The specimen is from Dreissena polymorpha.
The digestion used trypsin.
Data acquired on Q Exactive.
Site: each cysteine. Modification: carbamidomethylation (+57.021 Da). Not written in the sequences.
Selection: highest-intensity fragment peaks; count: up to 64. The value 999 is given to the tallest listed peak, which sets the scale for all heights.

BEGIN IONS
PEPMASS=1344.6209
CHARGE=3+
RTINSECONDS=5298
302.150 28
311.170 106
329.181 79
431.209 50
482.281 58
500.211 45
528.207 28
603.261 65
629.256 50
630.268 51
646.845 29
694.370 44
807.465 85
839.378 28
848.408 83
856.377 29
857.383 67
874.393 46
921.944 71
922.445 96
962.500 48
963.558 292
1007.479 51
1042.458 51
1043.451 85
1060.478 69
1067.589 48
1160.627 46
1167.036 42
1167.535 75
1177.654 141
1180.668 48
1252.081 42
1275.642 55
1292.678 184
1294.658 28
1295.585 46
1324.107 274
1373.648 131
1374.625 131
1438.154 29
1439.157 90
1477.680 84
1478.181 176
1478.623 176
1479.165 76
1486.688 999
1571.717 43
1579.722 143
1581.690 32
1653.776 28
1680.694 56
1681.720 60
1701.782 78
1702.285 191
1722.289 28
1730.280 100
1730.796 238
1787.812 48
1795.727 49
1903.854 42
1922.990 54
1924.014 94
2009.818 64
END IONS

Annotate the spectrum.
- 694.370: y6
- 807.465: y7 +L
- 963.558: y8 +R
- 482.281: y8^2
- 1177.654: y10 +VD
- 1292.678: y11 +D
- 646.845: y11^2
- 848.408: y16^2
- 921.944: y17^2 +F
- 1167.036: y21^2
- 1252.081: y23^2 +GI
- 1295.585: y24^2 +S
- 1324.107: y25^2 +G
- 1373.648: y26^2 +V
- 1438.154: y27^2 +E
- 1486.688: y28^2 +P
- 1579.722: y29^2 +W
- 1701.782: y31^2 +PF
- 1730.280: y32^2 +G
- 1787.812: y33^2 +D
- 329.181: b3 +NLT
- 630.268: b6 +EDG
- 874.393: b8 +PF
- 1060.478: b9 +W
- 1160.627: y10-17
- 1275.642: y11-17
- 1477.680: y28-18^2
- 1478.181: y28-17^2
- 311.170: b3-18
- 856.377: b8-18
- 1042.458: b9-18
- 1043.451: b9-17
- 302.150: internal-GPF
- 431.209: internal-PFW
- 922.445: y17^2 isotope
- 1167.535: y21^2 isotope
- 1702.285: y31^2 isotope
- 1730.796: y32^2 isotope

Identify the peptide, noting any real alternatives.
1) NLTEDGPFWPEVGSGICCGIFGSSGDDVDRLGFAMLR	confident

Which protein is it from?
Jacalin-type lectin domain-containing protein (DPMN_032081, A0A9D4M163), residues 153 to 189; the same sequence is also encoded elsewhere (other genes: 1).

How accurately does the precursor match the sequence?
By calculation the m/z is 1344.6169, which means an error of +3.0 ppm.

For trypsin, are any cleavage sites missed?
The chain stayed uncut after R30, which makes 1.